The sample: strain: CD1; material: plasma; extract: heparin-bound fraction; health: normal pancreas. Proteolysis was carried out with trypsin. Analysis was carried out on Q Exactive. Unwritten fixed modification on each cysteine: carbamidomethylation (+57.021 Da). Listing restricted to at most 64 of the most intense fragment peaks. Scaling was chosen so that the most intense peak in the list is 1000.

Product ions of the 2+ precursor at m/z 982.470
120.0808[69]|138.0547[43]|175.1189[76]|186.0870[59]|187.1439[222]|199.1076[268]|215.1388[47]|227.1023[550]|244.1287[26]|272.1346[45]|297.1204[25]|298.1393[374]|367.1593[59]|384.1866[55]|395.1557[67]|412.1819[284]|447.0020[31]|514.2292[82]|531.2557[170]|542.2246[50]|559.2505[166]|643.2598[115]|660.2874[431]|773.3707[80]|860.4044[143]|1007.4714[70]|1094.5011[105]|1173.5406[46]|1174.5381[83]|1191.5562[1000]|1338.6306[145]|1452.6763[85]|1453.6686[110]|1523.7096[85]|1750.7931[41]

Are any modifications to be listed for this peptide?
None to report.

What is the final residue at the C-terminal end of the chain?
R, that is, arginine.

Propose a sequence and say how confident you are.
TLPEANFPSFSLPNCNR, 99%

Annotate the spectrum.
ion	m/z
Imm-F	120.0808
y1	175.1189
internal AN	186.0870
a2	187.1439
internal PE-CO	199.1076
b2	215.1388
internal PE	227.1023
y2-NH3	272.1346
internal PEA	298.1393
internal PEAN	412.1819
internal PEANF	559.2505
y5-NH3	643.2598
y5	660.2874
b7	773.3707
y7	860.4044
y8	1007.4714
y9	1094.5011
b11-H2O	1173.5406
b11-NH3	1174.5381
b11	1191.5562
y11	1338.6306
y12	1452.6763
y12 13C	1453.6686
y13	1523.7096

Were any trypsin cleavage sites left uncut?
None.

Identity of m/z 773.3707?
What appears at m/z 773.3707 is b7, namely the first 7 residues (TLPEANF), charge 1+.